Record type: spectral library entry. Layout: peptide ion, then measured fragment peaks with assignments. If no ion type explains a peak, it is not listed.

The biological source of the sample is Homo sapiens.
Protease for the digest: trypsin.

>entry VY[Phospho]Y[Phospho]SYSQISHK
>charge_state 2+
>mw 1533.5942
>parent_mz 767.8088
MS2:
343.108 1 b2
371.206 3 y3
484.288 2 y4
586.134 2 b3
612.349 3 y5
655.167 2 b4-H2O
673.156 1 b4
699.380 3 y6
718.271 5 y10++
818.218 2 b5-H2O
862.440 2 y7
949.469 3 y8
1534.605 100 precursor
Probability: 99%

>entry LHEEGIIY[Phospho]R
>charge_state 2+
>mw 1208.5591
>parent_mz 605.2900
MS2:
251.154 3 b2
362.182 2 b3-H2O
380.194 7 b3
400.138 2 y2-H2O
418.154 4 y2
509.235 3 b4
531.236 4 y3
556.307 4 precursor-H3PO4++
566.256 4 b5
596.286 3 precursor-H2O++
596.780 7 precursor-NH3++
679.335 2 b6
701.340 5 y5
792.423 3 b7
830.384 13 y6
941.415 8 y7-H2O
959.424 26 y7
1096.483 29 y8
1209.571 100 precursor
Probability: 99%

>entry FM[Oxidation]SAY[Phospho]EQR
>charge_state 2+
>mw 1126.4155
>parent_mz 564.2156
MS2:
432.221 5 y3
435.173 7 b4-H2O
532.217 33 precursor-CH4SO++
555.217 10 precursor-H2O++
746.289 25 y5
833.321 100 y6
962.348 17 y7-H2O
980.356 17 y7
Probability: 99%

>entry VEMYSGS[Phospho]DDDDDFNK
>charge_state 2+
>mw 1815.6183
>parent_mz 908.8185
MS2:
229.114 17 b2
360.155 30 b3
523.220 29 b4
592.240 16 b5-H2O
610.256 25 b5
729.242 34 y12++
745.774 30 y13-H3PO4++
794.758 61 y13++
810.292 14 y14-H3PO4++
851.324 23 b8-H3PO4
859.289 15 y14++
859.830 100 precursor-H3PO4++
899.807 60 precursor-H2O++
1109.395 21 y10-H3PO4
1150.364 13 y9
1207.382 23 y10
1294.409 38 y11
1458.487 37 b13-H3PO4
Probability: 99%

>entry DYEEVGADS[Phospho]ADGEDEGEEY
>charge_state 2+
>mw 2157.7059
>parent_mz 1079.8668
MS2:
311.120 15 y2
497.190 25 y4
537.184 52 b4
626.229 9 y5
636.252 100 b5
693.268 7 b6
741.252 12 y6
764.307 20 b7
879.344 23 b8
927.322 10 y8
1019.390 7 b10-H3PO4
1030.880 15 precursor-H3PO4++
1042.360 8 y9
Probability: 99%